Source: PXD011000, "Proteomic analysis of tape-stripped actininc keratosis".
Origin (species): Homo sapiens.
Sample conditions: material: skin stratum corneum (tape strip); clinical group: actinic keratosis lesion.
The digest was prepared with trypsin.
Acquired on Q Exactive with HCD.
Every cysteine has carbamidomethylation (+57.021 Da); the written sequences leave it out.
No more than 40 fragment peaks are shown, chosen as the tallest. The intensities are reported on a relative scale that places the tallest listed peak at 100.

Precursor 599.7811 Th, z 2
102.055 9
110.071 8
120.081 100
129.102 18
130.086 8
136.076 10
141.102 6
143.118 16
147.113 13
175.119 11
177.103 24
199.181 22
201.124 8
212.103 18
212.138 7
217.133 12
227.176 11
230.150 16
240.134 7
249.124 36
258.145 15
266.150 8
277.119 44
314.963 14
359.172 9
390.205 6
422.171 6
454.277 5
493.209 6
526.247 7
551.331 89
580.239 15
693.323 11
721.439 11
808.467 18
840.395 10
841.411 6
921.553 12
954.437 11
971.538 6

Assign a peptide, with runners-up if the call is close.
FPNFLSACDK (99%)

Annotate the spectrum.
imm. F 120.081; y1-H2O 129.102; y1-NH3 130.086; y1 147.113; a2 217.133; b3 359.172; y3 422.171; y4 493.209; y9 2+ 526.247; y5 580.239; y6 693.323; y7 840.395; y8 954.437